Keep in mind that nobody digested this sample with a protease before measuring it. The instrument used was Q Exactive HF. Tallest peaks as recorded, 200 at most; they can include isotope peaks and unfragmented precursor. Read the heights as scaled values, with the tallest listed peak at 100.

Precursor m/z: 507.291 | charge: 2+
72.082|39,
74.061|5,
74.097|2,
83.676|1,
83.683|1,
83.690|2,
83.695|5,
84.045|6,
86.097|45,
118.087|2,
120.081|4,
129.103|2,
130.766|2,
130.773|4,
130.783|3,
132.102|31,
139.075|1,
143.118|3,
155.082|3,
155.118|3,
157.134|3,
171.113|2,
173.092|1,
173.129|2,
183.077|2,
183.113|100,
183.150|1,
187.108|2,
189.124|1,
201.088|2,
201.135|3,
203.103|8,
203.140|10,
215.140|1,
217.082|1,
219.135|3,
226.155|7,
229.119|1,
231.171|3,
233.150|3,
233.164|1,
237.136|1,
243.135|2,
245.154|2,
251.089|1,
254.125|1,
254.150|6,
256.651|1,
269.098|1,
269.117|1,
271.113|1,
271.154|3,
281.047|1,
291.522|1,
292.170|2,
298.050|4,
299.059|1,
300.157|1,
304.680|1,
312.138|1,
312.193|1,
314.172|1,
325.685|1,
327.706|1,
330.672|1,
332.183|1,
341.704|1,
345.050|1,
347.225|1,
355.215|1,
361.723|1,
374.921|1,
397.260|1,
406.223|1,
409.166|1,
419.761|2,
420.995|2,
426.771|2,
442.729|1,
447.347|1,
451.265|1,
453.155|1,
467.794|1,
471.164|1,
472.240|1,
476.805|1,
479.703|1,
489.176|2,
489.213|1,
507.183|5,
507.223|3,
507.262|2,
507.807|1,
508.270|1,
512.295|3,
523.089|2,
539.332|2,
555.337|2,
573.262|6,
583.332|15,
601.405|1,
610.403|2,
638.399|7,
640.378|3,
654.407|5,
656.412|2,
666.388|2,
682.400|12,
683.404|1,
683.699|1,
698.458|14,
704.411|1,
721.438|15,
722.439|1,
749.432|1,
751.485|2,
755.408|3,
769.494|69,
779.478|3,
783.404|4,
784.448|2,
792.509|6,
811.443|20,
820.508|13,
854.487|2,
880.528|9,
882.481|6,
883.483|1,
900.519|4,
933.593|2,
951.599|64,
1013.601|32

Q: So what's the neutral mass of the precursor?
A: From (m/z − 1.00728) × 2 we get 1012.567 Da.

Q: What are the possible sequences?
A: NRLQAVEAL
How sure: firm, 99%
Other candidates: nothing close

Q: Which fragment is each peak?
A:
mz,ion
72.082,imm. V
84.045,imm. E-H2O
86.097,imm. L/I
132.102,y1
203.140,y2
254.125,b2-NH3
256.651,b4++
271.154,b2
292.170,b5++
300.157,int(AVE)
314.172,y3-H2O
332.183,y3
341.704,b6++
406.223,b7++
512.295,b4
555.337,a5
583.332,b5
654.407,a6
682.400,b6
683.404,b6 13C
811.443,b7
854.487,a8
882.481,b8
883.483,b8 13C

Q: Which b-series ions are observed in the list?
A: b2, b4, b5, b6, b7 and b8.

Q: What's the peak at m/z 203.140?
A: At m/z 203.140 the ion is y2, which denotes the last 2 residues (AL), charge 1+.